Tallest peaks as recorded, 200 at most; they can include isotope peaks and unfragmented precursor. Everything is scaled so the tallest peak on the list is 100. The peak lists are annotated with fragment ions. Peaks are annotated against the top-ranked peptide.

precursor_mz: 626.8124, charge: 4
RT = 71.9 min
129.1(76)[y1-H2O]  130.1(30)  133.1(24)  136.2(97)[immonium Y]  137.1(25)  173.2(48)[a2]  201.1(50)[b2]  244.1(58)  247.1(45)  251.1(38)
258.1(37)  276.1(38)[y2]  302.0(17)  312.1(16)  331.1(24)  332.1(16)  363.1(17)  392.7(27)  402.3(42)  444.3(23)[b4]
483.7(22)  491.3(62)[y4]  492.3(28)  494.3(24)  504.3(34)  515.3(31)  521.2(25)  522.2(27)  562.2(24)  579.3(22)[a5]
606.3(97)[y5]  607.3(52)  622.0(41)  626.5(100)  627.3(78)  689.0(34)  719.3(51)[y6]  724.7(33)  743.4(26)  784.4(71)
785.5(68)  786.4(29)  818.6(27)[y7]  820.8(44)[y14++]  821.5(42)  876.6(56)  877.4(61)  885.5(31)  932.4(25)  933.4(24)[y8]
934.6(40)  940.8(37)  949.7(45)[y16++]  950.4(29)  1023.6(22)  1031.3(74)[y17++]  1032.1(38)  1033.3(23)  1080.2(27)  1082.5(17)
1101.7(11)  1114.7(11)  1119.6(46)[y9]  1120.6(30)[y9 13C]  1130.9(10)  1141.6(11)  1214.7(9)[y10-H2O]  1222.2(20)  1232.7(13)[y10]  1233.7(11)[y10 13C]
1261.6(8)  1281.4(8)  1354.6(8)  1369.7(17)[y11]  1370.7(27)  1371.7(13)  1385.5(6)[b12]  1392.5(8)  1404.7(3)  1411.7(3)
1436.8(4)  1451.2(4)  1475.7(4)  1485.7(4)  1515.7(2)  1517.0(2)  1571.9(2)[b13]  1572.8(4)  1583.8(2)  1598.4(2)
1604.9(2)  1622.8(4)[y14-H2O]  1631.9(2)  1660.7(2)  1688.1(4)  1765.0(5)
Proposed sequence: LSDQYEQASIHLWDVLDSKEK
Estimated confidence: 99%
Calculated mass: 2503.2231 Da; Mass error: -1.0 ppm; Bonds covered: 13 of 20; Measured neutral mass: 2503.220 Da

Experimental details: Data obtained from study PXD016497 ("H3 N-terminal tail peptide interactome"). Material from Xenopus laevis was analysed. The sample: material: egg extract; extract: biotinylated H3.3 N-terminal tail peptide pull-down, streptavidin beads. Digestion protease: trypsin. Acquisition details: instrument Orbitrap Fusion, fragmentation HCD. Fragment masses are of low resolution, good to about 0.5 m/z.